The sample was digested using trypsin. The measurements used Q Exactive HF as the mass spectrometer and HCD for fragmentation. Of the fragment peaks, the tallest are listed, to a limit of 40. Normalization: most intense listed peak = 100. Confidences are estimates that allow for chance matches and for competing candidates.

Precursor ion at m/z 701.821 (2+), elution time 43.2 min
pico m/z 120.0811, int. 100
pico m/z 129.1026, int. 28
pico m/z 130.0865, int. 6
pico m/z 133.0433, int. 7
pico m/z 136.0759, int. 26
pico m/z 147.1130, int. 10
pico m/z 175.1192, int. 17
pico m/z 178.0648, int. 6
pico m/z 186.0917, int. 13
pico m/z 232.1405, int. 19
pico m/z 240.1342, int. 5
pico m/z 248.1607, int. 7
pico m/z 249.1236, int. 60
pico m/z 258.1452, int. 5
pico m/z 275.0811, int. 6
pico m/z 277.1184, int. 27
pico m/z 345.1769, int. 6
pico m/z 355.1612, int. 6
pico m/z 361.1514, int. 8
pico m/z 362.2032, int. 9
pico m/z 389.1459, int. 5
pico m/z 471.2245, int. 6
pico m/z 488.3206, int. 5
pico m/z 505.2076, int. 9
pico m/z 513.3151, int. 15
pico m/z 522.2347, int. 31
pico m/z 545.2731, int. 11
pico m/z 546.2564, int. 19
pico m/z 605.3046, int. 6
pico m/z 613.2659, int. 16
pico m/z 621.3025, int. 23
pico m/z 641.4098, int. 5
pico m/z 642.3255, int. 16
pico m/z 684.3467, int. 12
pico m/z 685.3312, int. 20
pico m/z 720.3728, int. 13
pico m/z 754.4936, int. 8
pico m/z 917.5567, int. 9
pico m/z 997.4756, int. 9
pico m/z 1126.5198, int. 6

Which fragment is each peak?
* 147.1130 = y1 +K
* 248.1607 = y2 +T
* 362.2032 = y3 +N
* 522.2347 = y4 +C[+57.0215]
* 621.3025 = y5 +V
* 720.3728 = y6 +V
* 997.4756 = y9 +GGY
* 1126.5198 = y10 +E
* 277.1184 = b2 +FE
* 129.1026 = y1-H2O
* 130.0865 = y1-NH3
* 345.1769 = y3-NH3
* 505.2076 = y4-NH3
* 249.1236 = a2
* 275.0811 = int. C[+57.0215]N
* 120.0811 = immonium F
* 133.0433 = immonium C(cam)
* 136.0759 = immonium Y

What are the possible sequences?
{"FEEGGYVVC[+57.0215]NTK": "99%"}